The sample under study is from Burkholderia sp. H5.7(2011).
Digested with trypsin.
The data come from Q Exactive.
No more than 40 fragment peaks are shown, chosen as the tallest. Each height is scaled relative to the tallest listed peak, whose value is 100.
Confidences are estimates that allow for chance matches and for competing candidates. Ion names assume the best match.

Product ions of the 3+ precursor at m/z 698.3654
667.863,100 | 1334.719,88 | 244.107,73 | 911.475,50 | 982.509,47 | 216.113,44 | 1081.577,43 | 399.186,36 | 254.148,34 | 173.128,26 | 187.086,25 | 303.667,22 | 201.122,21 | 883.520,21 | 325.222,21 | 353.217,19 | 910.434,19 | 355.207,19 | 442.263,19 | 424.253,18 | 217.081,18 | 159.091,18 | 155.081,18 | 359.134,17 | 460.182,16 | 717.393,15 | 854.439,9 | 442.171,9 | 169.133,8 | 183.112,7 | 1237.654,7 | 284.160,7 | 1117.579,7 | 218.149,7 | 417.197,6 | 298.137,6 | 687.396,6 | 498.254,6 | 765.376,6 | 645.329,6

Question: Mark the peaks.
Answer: 218.149 is y2 | 355.207 is y3 | 911.475 is y8 | 982.509 is y9 | 1081.577 is y10 | 1237.654 is y12 | 1334.719 is y13 | 667.863 is y13 2+ | 717.393 is y14 2+ | 244.107 is b2 | 359.134 is b3 | 460.182 is b4 | 201.122 is y2-NH3 | 442.171 is b4-H2O | 216.113 is a2 | 155.081 is int PG | 217.081 is int DT | 254.148 is int VPG | 353.217 is int VPGV | 417.197 is int DTVT | 424.253 is int PGVVA | 159.091 is imm(W)

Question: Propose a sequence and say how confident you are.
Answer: GWDTVTVPGVVAGWEALHAK
Chance of being right: 99%
Runners-up: nothing close

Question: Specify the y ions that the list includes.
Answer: y2, y3, y8, y9, y10, y12, y13 and y14.

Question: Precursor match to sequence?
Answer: The m/z calculates to 698.3653, so the error is +0.1 ppm.